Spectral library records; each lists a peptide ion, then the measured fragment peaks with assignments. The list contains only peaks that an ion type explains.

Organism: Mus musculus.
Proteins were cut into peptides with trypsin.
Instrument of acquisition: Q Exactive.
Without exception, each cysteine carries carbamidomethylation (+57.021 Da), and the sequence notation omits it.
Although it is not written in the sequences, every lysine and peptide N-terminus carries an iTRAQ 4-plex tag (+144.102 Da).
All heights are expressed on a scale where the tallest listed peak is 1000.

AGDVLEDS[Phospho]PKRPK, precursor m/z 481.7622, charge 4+
{102.055, 140} [imm E]
{145.109, 74} [intact tag]
{188.151, 25} [a1]
{216.147, 20} [b1]
{243.134, 12} [int. LE]
{272.688, 18} [y3++]
{273.167, 17} [b2]
{291.214, 88} [y1]
{305.211, 425} [y5+++]
{388.195, 1000} [b3]
{388.267, 169} [y2]
{400.272, 18} [y4-NH3++]
{448.801, 43} [y5-NH3++]
{457.269, 206} [precursor-H3PO4++++]
{457.313, 113} [y5++]
{457.519, 207} [precursor-H3PO4++++ isotope]
{459.268, 44} [a4]
{487.263, 513} [b4]
{491.822, 111} [y6-H3PO4++]
{549.338, 225} [y7-H3PO4++]
{600.347, 98} [b5]
{613.857, 246} [y8-H3PO4++]
{670.400, 97} [y9-H3PO4++]
{670.905, 97} [y9-H3PO4++ isotope]
{729.389, 55} [b6]
{805.959, 14} [y12-H3PO4++]
{844.418, 20} [b7]
{913.443, 15} [b8-H3PO4]
{913.615, 15} [y5]
Match confidence: 99%

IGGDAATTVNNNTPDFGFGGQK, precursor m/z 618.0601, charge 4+
{101.071, 42} [imm Q]
{120.081, 1000} [imm F]
{145.109, 121} [intact tag]
{177.102, 100} [int. FG-CO]
{185.092, 113} [int. PD-CO]
{205.097, 43} [int. FG]
{213.087, 216} [int. PD]
{216.098, 41} [int. NT]
{229.093, 114} [int. NN]
{230.138, 29} [y3-NH3++]
{291.215, 313} [y1]
{402.248, 83} [y2-NH3]
{419.273, 29} [y2]
{444.182, 29} [int. NNNT]
{476.297, 137} [y3]
{487.265, 302} [b4]
{533.317, 424} [y4]
{558.302, 332} [b5]
{629.339, 282} [b6]
{680.385, 51} [y5]
{712.374, 98} [b7-H2O]
{737.404, 88} [y6]
{813.422, 104} [b8-H2O]
{884.474, 75} [y7]
{1096.558, 38} [y9]
Match confidence: 99%

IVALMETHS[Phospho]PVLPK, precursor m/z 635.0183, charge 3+
{102.055, 44} [imm E]
{104.053, 40} [imm M]
{110.072, 628} [imm H]
{145.108, 172} [intact tag]
{169.133, 46} [int. PV-CO]
{171.113, 11} [int. VA]
{183.149, 32} [int. LP-CO]
{185.165, 26} [int. VL-CO]
{197.128, 67} [int. PV]
{211.119, 10} [int. TH-CO]
{211.144, 34} [int. LP]
{213.160, 45} [int. VL]
{230.197, 49} [a1]
{239.114, 52} [int. TH]
{245.132, 11} [int. LM]
{258.192, 93} [b1]
{261.090, 14} [int. ME]
{284.197, 58} [int. VAL]
{291.215, 208} [y1]
{305.065, 26} [int. HS[Phospho]]
{357.262, 81} [b2]
{364.127, 12} [int. S[Phospho]PV]
{370.258, 12} [y2-H2O]
{388.268, 1000} [y2]
{400.302, 14} [a3]
{428.299, 317} [b3]
{452.281, 93} [y7-H3PO4++]
{483.340, 14} [y3-H2O]
{501.352, 134} [y3]
{513.389, 38} [a4]
{520.290, 12} [b8++]
{541.383, 271} [b4]
{554.801, 68} [b9-H3PO4++]
{602.357, 42} [precursor-H3PO4+++]
{672.422, 65} [b5]
{697.473, 97} [y5]
{766.496, 24} [y6-H3PO4]
{801.466, 58} [b6]
{884.502, 38} [b7-H2O]
{902.511, 34} [b7]
{903.547, 30} [y7-H3PO4]
Match confidence: 99%

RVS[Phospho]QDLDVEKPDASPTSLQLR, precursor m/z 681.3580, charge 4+
{101.071, 251} [imm Q]
{102.055, 126} [imm E]
{112.087, 56} [imm R-NH3]
{145.109, 273} [intact tag]
{157.109, 86} [y1-H2O]
{158.092, 133} [y1-NH3]
{171.113, 128} [int. PT-CO]
{175.119, 459} [y1]
{185.092, 54} [int. SP]
{199.108, 94} [int. PT]
{201.123, 84} [int. SL]
{213.087, 40} [int. PD]
{229.119, 39} [int. DL]
{235.154, 148} [b3-H3PO4++]
{284.124, 40} [int. PDA]
{299.183, 213} [b4-H3PO4++]
{356.697, 1000} [b5-H3PO4++]
{399.237, 42} [y3-NH3]
{402.246, 253} [int. EK]
{405.686, 363} [b5++]
{407.742, 46} [y7++]
{416.261, 129} [y3]
{469.300, 53} [b3-H3PO4]
{470.752, 427} [b7-H3PO4++]
{485.285, 92} [int. KPD]
{501.316, 55} [int. VEK]
{519.740, 126} [b7++]
{529.346, 91} [y4]
{597.359, 40} [b4-H3PO4]
{614.326, 39} [int. EKPD]
{616.380, 338} [y5]
{712.387, 202} [b5-H3PO4]
{717.425, 274} [y6]
{720.907, 184} [b10-H3PO4++]
{793.438, 48} [y13++]
{814.478, 385} [y7]
{826.948, 226} [b12-H3PO4++]
{862.461, 47} [b13-H3PO4++]
{900.482, 52} [y15++]
{901.507, 43} [y8]
{940.495, 126} [b7-H3PO4]
{972.547, 206} [y9]
{1184.628, 195} [y11]
Match confidence: 99%